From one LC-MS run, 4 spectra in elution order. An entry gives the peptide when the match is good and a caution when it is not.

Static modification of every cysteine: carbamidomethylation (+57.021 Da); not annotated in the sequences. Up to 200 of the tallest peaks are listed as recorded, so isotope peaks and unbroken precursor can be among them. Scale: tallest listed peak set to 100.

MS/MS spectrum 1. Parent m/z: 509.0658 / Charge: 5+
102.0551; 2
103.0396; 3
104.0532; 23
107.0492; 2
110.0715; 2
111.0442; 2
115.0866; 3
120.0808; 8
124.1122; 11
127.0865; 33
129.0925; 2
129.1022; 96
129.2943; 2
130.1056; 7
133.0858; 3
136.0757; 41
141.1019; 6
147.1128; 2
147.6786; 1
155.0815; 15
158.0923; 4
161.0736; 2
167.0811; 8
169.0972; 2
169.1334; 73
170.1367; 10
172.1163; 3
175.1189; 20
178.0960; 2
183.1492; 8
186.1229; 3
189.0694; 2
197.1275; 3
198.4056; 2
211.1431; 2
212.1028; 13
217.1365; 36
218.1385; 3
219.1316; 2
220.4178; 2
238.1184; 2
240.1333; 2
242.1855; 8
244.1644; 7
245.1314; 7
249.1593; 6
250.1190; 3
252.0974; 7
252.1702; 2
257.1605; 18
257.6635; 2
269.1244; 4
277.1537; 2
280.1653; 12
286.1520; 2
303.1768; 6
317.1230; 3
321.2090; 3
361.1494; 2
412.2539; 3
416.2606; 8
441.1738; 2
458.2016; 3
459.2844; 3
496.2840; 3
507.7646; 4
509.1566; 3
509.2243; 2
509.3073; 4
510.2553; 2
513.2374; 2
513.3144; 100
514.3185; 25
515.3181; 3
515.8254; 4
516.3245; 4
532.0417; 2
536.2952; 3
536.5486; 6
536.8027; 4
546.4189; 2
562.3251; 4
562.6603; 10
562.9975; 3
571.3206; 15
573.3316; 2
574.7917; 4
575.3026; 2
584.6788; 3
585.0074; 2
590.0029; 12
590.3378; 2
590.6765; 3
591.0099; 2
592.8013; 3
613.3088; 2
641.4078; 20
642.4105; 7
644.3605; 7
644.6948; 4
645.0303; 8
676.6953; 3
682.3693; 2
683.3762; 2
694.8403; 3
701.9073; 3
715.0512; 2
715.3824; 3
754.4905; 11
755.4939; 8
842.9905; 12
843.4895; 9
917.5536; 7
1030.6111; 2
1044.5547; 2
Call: IMGPNYT(ph)PGKKEDLYLKPIQR (0.65) / IMGPNY(ph)TPGKKEDLYLKPIQR (0.30)
Explained peaks under the best match: 175.1189 (y1) | 303.1768 (y2) | 416.2606 (y3) | 513.3144 (y4) | 257.1605 (y4²⁺) | 641.4078 (y5) | 321.2090 (y5²⁺) | 754.4905 (y6) | 252.1702 (y6³⁺) | 917.5536 (y7) | 459.2844 (y7²⁺) | 515.8254 (y8²⁺) | 573.3316 (y9²⁺) | 701.9073 (y11²⁺) | 842.9905 (y14²⁺) | 562.3251 (y14³⁺) | 245.1314 (b2) | 158.0923 (y1-NH3) | 286.1520 (y2-NH3) | 496.2840 (y4-NH3) | 217.1365 (a2) | 127.0865 (GP-CO internal) | 155.0815 (GP internal) | 161.0736 (MG-CO internal) | 183.1492 (PI-CO internal) | 186.1229 (GK internal) | 189.0694 (MG internal) | 211.1431 (PI internal) | 212.1028 (PN internal) | 242.1855 (LK internal) | 249.1593 (LY-CO internal) | 269.1244 (GPN internal) | 277.1537 (LY internal) | 102.0551 (immonium E) | 104.0532 (immonium M) | 136.0757 (immonium Y) | 218.1385 (a2 iso1) | 257.6635 (y4²⁺ iso1) | 514.3185 (y4 iso1) | 515.3181 (y4 iso2) | 516.3245 (y8²⁺ iso1) | 642.4105 (y5 iso1) | 755.4939 (y6 iso1) | 843.4895 (y14²⁺ iso1)

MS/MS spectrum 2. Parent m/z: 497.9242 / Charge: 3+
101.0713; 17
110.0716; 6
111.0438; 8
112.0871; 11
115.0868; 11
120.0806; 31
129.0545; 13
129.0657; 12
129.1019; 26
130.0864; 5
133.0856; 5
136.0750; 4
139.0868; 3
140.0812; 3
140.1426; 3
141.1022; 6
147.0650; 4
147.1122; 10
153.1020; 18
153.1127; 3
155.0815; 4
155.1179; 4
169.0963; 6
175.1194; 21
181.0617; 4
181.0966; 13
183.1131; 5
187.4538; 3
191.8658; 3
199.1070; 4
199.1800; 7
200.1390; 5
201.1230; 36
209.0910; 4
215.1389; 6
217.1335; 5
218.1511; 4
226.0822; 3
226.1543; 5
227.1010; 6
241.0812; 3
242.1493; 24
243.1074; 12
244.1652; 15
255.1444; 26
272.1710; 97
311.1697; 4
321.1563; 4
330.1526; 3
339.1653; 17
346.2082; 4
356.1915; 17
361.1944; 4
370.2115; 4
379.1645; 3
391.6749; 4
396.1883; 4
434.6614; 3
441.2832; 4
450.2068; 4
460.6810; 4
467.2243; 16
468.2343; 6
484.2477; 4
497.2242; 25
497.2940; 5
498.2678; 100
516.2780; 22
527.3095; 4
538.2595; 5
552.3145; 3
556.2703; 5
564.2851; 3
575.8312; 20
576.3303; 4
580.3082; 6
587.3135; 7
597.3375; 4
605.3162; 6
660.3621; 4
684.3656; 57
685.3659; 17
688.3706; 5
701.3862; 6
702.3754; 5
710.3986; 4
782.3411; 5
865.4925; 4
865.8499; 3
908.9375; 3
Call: GALQNIIPAS(ph)TGAAK (0.65) / GALQNIIPAST(ph)GAAK (0.35)
Explained peaks under the best match: 147.1122 (y1) | 218.1511 (y2) | 346.2082 (y4) | 782.3411 (y8) | 391.6749 (y8²⁺) | 129.0657 (b2) | 242.1493 (b3) | 370.2115 (b4) | 484.2477 (b5) | 597.3375 (b6) | 129.1019 (y1-H2O) | 130.0864 (y1-NH3) | 200.1390 (y2-H2O) | 201.1230 (y2-NH3) | 516.2780 (y6-H3PO4) | 587.3135 (y7-H3PO4) | 684.3656 (y8-H3PO4) | 467.2243 (b5-NH3) | 580.3082 (b6-NH3) | 101.0713 (a2) | 356.1915 (LQN internal) | 685.3659 (y8-H3PO4 iso1)

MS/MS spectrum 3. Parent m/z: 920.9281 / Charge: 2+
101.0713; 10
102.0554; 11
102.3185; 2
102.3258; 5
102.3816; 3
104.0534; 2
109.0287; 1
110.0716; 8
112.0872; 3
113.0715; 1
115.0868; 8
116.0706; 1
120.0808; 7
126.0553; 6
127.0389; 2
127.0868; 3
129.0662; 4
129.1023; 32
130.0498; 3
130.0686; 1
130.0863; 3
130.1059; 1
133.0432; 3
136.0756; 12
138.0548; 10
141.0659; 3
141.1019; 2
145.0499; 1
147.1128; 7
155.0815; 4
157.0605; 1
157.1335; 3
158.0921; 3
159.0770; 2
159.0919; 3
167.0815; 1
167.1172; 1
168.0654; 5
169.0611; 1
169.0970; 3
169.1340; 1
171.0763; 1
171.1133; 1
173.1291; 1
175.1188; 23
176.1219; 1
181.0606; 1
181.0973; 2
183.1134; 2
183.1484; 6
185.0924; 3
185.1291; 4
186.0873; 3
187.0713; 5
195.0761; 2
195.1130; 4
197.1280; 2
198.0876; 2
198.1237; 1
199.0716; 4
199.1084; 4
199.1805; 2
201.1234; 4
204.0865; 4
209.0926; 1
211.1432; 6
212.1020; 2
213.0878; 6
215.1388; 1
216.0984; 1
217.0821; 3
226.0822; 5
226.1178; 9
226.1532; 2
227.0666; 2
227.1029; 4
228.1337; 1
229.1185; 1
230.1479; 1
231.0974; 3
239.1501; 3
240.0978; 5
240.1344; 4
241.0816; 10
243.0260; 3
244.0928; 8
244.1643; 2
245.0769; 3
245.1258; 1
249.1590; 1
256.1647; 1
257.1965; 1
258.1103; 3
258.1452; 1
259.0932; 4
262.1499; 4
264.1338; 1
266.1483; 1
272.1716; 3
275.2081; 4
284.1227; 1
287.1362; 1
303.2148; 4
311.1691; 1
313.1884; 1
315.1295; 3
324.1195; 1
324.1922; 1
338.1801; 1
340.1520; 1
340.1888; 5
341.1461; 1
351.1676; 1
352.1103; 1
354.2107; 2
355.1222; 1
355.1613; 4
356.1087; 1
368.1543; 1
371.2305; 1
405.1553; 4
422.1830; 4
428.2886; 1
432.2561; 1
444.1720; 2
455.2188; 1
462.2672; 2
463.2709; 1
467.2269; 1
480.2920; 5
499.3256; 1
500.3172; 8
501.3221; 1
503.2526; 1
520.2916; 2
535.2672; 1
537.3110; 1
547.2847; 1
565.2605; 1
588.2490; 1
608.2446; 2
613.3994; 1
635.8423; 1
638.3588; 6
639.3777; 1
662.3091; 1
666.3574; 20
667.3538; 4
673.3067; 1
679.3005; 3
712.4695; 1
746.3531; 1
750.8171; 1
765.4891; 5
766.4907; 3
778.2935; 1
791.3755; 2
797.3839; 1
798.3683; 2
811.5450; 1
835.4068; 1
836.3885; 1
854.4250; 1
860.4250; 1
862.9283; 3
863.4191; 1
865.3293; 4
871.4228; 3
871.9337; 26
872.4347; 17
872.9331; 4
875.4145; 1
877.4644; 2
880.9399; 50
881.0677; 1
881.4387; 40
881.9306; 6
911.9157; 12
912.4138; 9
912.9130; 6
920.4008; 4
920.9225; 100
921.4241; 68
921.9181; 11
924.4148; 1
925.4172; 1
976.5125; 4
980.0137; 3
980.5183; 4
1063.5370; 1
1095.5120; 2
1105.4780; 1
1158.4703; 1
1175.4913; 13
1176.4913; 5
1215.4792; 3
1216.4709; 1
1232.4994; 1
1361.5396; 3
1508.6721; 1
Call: (pyro)-QLVRGEPNVSY(ph)ICSR (0.95)
Explained peaks: 175.1188 (y1) | 262.1499 (y2) | 422.1830 (y3) | 535.2672 (y4) | 778.2935 (y5) | 865.3293 (y6) | 1175.4913 (y9) | 588.2490 (y9²⁺) | 1361.5396 (y11) | 324.1922 (b3) | 480.2920 (b4) | 537.3110 (b5) | 666.3574 (b6) | 877.4644 (b8) | 976.5125 (b9) | 1063.5370 (b10) | 158.0921 (y1-NH3) | 245.1258 (y2-NH3) | 405.1553 (y3-NH3) | 1158.4703 (y9-NH3) | 750.8171 (y12-NH3²⁺) | 520.2916 (b5-NH3) | 860.4250 (b8-NH3) | 197.1280 (a2) | 638.3588 (a6) | 871.9337 (prec-H3PO4²⁺) | 911.9157 (prec-H2O²⁺) | 920.9225 (prec²⁺) | 284.1227 (GEP internal) | 311.1691 (PNV internal) | 341.1461 (EPN internal) | 101.0713 (immonium Q) | 102.0554 (immonium E) | 112.0872 (immonium R-NH3) | 133.0432 (immonium C(cam)) | 136.0756 (immonium Y) | 176.1219 (y1 iso1) | 872.4347 (prec-H3PO4²⁺ iso1) | 872.9331 (prec-H3PO4²⁺ iso2) | 912.4138 (prec-H2O²⁺ iso1) | 912.9130 (prec-H2O²⁺ iso2) | 921.4241 (prec²⁺ iso1) | 921.9181 (prec²⁺ iso2) | 1176.4913 (y9 iso1)

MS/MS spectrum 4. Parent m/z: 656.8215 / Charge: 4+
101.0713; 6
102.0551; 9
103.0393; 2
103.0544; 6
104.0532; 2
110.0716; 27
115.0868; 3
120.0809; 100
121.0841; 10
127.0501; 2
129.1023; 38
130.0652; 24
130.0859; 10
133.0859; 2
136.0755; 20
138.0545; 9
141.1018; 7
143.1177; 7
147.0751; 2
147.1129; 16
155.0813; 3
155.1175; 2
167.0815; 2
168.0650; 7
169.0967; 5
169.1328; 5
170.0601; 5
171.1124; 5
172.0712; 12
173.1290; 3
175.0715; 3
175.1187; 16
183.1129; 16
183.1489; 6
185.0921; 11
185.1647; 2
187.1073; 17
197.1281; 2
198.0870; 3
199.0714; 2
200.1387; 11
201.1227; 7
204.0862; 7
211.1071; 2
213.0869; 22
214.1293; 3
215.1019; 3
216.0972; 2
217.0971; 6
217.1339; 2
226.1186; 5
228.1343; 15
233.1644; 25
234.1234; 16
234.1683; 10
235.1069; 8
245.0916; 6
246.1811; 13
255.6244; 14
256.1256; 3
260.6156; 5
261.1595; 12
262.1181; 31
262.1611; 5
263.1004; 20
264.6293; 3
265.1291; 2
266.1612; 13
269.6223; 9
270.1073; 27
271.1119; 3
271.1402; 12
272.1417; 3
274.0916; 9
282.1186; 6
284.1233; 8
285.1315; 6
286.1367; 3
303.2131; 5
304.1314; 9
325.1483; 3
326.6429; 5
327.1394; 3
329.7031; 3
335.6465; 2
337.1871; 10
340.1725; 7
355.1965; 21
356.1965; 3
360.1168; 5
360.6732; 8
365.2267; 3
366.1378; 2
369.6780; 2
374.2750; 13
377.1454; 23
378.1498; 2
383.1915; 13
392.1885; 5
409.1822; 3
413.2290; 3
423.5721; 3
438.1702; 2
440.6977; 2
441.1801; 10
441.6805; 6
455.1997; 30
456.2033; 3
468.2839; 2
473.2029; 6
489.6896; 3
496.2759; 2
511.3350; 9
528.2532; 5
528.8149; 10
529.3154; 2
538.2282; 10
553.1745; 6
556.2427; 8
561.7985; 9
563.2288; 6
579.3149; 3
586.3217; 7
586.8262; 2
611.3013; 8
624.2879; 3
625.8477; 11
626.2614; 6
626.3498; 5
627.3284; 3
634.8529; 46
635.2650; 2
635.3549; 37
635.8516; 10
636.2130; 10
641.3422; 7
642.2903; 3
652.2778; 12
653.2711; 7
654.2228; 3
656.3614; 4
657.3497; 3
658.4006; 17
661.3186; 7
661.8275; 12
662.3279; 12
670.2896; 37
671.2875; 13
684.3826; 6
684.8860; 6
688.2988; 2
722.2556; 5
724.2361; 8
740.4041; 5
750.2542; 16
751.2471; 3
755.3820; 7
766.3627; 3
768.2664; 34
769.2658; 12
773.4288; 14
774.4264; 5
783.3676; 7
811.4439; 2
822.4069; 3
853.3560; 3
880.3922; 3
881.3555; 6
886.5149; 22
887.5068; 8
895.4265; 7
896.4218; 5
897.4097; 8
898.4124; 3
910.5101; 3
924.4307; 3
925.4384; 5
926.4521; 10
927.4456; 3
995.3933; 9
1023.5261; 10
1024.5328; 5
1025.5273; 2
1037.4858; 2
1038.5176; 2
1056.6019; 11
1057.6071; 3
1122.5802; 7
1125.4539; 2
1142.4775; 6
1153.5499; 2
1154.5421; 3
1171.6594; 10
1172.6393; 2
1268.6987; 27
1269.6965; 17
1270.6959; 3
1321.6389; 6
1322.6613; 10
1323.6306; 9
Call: RGGS(ph)DTNLNFDVPDGILDFHKVK (0.99)
Explained peaks: 147.1129 (y1) | 246.1811 (y2) | 374.2750 (y3) | 511.3350 (y4) | 329.7031 (y5²⁺) | 773.4288 (y6) | 886.5149 (y7) | 528.8149 (y9²⁺) | 1171.6594 (y10) | 586.3217 (y10²⁺) | 1268.6987 (y11) | 634.8529 (y11²⁺) | 423.5721 (y11³⁺) | 684.3826 (y12²⁺) | 214.1293 (b2) | 553.1745 (b5) | 654.2228 (b6) | 768.2664 (b7) | 881.3555 (b8) | 441.1801 (b8²⁺) | 995.3933 (b9) | 1142.4775 (b10) | 129.1023 (y1-H2O) | 130.0859 (y1-NH3) | 625.8477 (y11-H2O²⁺) | 340.1725 (b4-H3PO4) | 455.1997 (b5-H3PO4) | 556.2427 (b6-H3PO4) | 636.2130 (b6-H2O) | 670.2896 (b7-H3PO4) | 750.2542 (b7-H2O) | 751.2471 (b7-NH3) | 335.6465 (b7-H3PO4²⁺) | 783.3676 (b8-H3PO4) | 392.1885 (b8-H3PO4²⁺) | 897.4097 (b9-H3PO4) | 489.6896 (b9-NH3²⁺) | 563.2288 (b10-NH3²⁺) | 853.3560 (a8) | 143.1177 (GI-CO internal) | 169.1328 (VP-CO internal) | 171.1124 (GI internal) | 185.0921 (PD-CO internal) | 187.1073 (DV-CO internal) | 197.1281 (VP internal) | 198.0870 (TN-H2O internal) | 200.1387 (NL-CO internal) | 213.0869 (PD internal) | 215.1019 (DV internal) | 216.0972 (TN internal) | 228.1343 (NL internal) | 234.1234 (NF-CO internal) | 235.1069 (FD-CO internal) | 262.1181 (NF internal) | 263.1004 (FD internal) | 266.1612 (HK internal) | 270.1073 (PDG internal) | 365.2267 (HKV internal) | 377.1454 (NFD internal) | 383.1915 (PDGI internal) | 413.2290 (FHK internal) | 496.2759 (PDGIL internal) | 528.2532 (DFHK internal) | 611.3013 (PDGILD internal) | 110.0716 (immonium H) | 120.0809 (immonium F) | 121.0841 (immonium F iso1) | 271.1119 (PDG internal iso1) | 378.1498 (NFD internal iso1) | 441.6805 (b8²⁺ iso1) | 456.2033 (b5-H3PO4 iso1) | 529.3154 (y9²⁺ iso1) | 586.8262 (y10²⁺ iso1) | 626.3498 (y11-H2O²⁺ iso1) | 635.3549 (y11²⁺ iso1) | 635.8516 (y11²⁺ iso2) | 671.2875 (b7-H3PO4 iso1) | 684.8860 (y12²⁺ iso1) | 769.2658 (b7 iso1) | 774.4264 (y6 iso1) | 898.4124 (b9-H3PO4 iso1) | 1269.6965 (y11 iso1) | 1270.6959 (y11 iso2)

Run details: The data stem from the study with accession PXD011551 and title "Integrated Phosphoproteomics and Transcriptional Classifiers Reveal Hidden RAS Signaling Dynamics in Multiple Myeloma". The sample was sourced from Homo sapiens. Cells lysed in guanidine HCl, trypsin digested, desalted on C18, phosphopeptides enriched by Fe3+-IMAC; nanoLC 3.5 h gradient on C18, Q Exactive Plus, data-dependent HCD, label-free. Conditions of this sample: health: multiple myeloma; strain: AMO-1; extract: phosphopeptide enrichment (Fe3+-IMAC). Proteins were cut into peptides with trypsin. Run on Q Exactive Plus, fragmented with HCD.